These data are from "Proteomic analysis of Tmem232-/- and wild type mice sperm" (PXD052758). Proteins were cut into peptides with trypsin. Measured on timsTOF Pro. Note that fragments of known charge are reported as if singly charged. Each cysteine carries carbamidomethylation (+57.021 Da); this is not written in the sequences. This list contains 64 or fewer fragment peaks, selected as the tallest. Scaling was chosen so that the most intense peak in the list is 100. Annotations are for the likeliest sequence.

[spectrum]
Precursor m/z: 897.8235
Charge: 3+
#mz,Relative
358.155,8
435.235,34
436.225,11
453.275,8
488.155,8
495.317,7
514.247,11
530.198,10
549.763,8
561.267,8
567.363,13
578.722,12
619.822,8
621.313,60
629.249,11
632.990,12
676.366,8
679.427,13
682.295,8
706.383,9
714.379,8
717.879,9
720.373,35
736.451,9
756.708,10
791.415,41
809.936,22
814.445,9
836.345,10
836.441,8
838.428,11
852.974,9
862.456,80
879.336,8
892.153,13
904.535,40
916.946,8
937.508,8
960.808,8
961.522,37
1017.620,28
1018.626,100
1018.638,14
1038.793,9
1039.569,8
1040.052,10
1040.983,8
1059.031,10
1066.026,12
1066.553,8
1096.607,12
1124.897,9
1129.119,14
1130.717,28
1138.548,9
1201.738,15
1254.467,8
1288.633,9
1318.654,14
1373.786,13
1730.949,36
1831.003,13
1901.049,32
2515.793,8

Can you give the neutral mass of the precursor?
Neutral mass: 2690.449 Da; formula: (m/z − 1.00728) × 3.

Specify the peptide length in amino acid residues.
Residue count: 26.

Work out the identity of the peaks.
[(435.235, "y3 +PYR"), (621.313, "y4 +W"), (791.415, "y6 +AV"), (862.456, "y7 +A"), (961.522, "y8 +V"), (679.427, "b7"), (736.451, "b8 +G"), (904.535, "b10 +PA"), (1017.620, "b11 +L"), (1201.738, "b13 +IA"), (1373.786, "b15 +N[+0.9840]G"), (1730.949, "b18 +DEL"), (1901.049, "b20 +VA"), (1129.119, "b23++ +AVW"), (892.153, "p-NH3+++")]

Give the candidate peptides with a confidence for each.
LRPGLAAGPALIAN[+0.9840]GDELVAAVWPYR - probable

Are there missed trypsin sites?
Zero missed sites.